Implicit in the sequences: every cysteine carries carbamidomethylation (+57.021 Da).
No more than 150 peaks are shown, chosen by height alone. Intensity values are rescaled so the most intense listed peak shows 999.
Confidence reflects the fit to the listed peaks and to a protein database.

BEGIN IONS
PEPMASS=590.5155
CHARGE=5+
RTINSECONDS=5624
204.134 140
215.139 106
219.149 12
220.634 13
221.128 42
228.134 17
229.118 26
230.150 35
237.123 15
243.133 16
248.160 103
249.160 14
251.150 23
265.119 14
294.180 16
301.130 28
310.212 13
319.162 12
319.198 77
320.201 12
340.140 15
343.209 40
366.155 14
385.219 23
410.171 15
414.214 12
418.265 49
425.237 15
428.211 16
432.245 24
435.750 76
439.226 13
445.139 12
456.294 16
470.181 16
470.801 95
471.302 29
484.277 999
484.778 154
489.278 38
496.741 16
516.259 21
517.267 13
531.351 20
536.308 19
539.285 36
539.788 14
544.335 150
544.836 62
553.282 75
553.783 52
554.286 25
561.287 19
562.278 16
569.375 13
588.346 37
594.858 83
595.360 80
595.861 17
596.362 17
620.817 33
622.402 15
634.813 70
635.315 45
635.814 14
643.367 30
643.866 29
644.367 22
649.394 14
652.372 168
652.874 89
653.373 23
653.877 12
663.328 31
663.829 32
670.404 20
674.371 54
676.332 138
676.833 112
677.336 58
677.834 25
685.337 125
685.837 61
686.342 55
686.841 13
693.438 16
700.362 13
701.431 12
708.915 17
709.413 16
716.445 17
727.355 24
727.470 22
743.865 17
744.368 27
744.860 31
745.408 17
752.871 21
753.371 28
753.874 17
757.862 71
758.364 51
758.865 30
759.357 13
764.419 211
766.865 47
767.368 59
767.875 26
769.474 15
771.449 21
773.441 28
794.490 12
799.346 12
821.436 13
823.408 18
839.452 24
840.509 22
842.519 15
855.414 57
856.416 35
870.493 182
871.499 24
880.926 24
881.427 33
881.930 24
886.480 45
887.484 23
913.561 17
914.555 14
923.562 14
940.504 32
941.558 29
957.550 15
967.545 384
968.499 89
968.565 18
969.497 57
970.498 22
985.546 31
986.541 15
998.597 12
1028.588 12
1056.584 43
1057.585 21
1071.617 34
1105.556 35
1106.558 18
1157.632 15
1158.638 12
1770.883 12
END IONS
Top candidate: IDRMPNQLHYTYLDTFGRPVLVATK
Conf.: confident, 99%
Mods: none
Share of listed intensity explained: 44%
Bonds covered: 19 of 24
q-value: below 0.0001
Protein match: Dolichyl-diphosphooligosaccharide--protein glycosyltransferase subunit 1 (rpn1, A0A8C4HS16)
Residues: 386-410
Taxon: Dicentrarchus labrax
Order not fixed by the main ion series: I1-D2, P5-N6, G17-R18, P19-V20, T24-K25
Identified fragments:
- y2, 248.16
- y3, 319.20
- y4, 418.27
- y5, 531.35
- y7, 727.47
- y9++, 470.80
- y10++, 544.34
- y11++, 594.86
- y12++, 652.37
- y13++, 708.92
- b2, 229.12
- b3, 385.22
- b4, 516.26
- b6, 727.36
- b7, 855.41
- b7++, 428.21
- b8, 968.50
- b9, 1105.56
- b9++, 553.28
- b10++, 634.81
- b11++, 685.34
- b12++, 766.87
- b13++, 823.41
- b14++, 880.93
- y2-H2O, 230.15
- y9-NH3, 923.56
- y12-H2O++, 643.37
- b11-H2O++, 676.33
- b12-H2O++, 757.86
- a8, 940.50
- int PVL, 310.21
- int LHY, 414.21
- int PNQLHY, 753.37
- y3 iso1, 320.20
- y9++ iso1, 471.30
- b4 iso1, 517.27
- y10++ iso1, 544.84
- b9++ iso1, 553.78
- b9++ iso2, 554.29
- y11++ iso1, 595.36
- y11++ iso2, 595.86
- y11++ iso3, 596.36
- b10++ iso1, 635.32
- b10++ iso2, 635.81
- y12-H2O++ iso1, 643.87
- y12-H2O++ iso2, 644.37
- y12++ iso1, 652.87
- y12++ iso2, 653.37
- y12++ iso3, 653.88
- b11-H2O++ iso1, 676.83
- b11-H2O++ iso2, 677.34
- b11-H2O++ iso3, 677.83
- b11++ iso1, 685.84
- b11++ iso2, 686.34
- b11++ iso3, 686.84
- y13++ iso1, 709.41
- b12-H2O++ iso1, 758.36
- b12-H2O++ iso2, 758.87
- b12++ iso1, 767.37
- b12++ iso2, 767.88
- b7 iso1, 856.42
- b14++ iso1, 881.43
- b14++ iso2, 881.93
- b8 iso1, 969.50
- b8 iso2, 970.50
- b9 iso1, 1106.56
Probable co-eluting peptide: TLPPVLELDGK, 2+, precursor 591.34. Ions: y2 204.13, b2 215.14, y3 319.16, y4 432.25, y5 561.29, y6 674.37, y7 773.44, y8 870.49, y9 967.55

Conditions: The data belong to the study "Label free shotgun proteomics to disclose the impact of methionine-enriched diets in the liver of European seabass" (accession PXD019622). Taxon: Dicentrarchus labrax. Experimental condition: material: liver; time: 85 days of feeding. Protein digestion was performed with trypsin. The measurements were made on Q Exactive.